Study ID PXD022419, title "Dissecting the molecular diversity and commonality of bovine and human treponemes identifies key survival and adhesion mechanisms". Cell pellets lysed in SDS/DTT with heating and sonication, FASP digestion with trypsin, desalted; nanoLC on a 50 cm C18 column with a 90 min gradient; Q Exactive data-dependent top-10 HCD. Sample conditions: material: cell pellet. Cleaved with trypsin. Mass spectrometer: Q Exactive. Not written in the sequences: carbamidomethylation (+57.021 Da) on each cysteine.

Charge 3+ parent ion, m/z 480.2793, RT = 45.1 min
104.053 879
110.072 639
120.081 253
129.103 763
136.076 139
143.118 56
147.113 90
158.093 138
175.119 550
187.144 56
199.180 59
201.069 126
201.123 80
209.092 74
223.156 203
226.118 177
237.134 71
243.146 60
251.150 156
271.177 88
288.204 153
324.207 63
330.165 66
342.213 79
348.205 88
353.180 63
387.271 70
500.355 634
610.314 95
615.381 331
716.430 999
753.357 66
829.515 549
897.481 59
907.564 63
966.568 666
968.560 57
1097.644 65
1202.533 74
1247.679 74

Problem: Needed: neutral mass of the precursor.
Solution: 1437.816 Da, calculated as (m/z − 1.00728) × 3.

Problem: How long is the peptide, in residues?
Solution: Its length is 12 residues.

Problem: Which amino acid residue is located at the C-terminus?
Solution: Arginine (R).

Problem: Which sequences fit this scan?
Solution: MNKVHITDLVLR
Est. probability: 99%
Could also be: none close

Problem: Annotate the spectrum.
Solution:
  104.05 M immonium
  110.07 H immonium
  158.09 y1-NH3
  175.12 y1
  223.16 int. HI-CO
  237.13 int. VH
  243.15 int. NK
  251.15 int. HI
  271.18 y2-NH3
  288.20 y2
  330.17 int. ITD
  342.21 int. NKV
  387.27 y3
  500.36 y4
  610.31 b5
  615.38 y5
  716.43 y6
  829.52 y7
  966.57 y8
  1247.68 b11-NH3

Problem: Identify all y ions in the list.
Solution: y1, y2, y3, y4, y5, y6, y7 and y8.

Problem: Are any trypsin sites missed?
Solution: The enzyme failed to cut after K3, giving a count of 1.

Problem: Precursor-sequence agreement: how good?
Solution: Computed m/z 480.2781, giving +2.4 ppm error.